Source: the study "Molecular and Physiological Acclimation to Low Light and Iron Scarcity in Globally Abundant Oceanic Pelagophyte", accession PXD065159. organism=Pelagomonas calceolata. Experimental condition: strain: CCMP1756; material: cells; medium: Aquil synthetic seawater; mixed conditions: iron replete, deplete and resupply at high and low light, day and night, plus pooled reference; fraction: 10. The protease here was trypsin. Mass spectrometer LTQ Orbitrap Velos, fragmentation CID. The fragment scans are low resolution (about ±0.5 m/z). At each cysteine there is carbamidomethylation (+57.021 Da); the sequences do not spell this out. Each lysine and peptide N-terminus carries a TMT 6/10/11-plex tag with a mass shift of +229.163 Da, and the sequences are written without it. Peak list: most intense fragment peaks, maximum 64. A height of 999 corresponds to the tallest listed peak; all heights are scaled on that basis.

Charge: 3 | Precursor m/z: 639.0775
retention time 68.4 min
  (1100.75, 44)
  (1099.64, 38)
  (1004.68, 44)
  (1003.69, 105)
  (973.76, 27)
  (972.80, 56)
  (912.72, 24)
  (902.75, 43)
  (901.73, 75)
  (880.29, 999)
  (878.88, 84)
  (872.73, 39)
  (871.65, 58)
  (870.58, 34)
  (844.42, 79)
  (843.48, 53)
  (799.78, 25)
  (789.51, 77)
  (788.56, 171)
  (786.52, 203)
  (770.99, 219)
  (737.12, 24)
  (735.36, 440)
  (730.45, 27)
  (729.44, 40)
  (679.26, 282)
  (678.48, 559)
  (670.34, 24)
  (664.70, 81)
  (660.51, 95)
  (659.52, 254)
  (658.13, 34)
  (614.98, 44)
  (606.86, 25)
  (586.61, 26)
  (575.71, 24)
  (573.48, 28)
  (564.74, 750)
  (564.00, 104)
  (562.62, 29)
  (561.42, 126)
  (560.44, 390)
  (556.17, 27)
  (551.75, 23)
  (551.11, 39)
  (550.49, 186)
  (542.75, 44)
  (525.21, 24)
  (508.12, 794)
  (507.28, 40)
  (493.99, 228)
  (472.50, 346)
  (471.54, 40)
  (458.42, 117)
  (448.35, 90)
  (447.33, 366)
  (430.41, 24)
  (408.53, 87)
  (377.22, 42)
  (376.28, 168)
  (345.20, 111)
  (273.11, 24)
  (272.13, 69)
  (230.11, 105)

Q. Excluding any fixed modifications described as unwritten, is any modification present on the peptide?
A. None.

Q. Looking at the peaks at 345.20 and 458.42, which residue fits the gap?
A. Gap of 113.22 observed, consistent with residue mass 113.08 for leucine or isoleucine (L/I).

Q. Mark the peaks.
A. y_1 at 376.28; y_2 at 447.33; y_3 at 560.44; y_4 at 659.52; y_5 at 788.56; y_6 at 901.73; y_7 at 972.80; y_8 at 1100.75; y_8²⁺ at 551.11; y_9²⁺ at 729.44; y_10²⁺ at 786.52; b_1 at 345.20; b_2 at 458.42; b_3²⁺ at 408.53; b_4²⁺ at 472.50; b_5²⁺ at 508.12; b_6²⁺ at 564.74; b_8²⁺ at 678.48; b_9²⁺ at 735.36; y_1 isotope at 377.22; y_2 isotope at 448.35; y_3 isotope at 561.42; y_4 isotope at 660.51; y_5 isotope at 789.51; y_6 isotope at 902.75; y_7 isotope at 973.76

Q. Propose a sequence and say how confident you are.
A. DLKQALEVLAK
Estimated confidence: near certain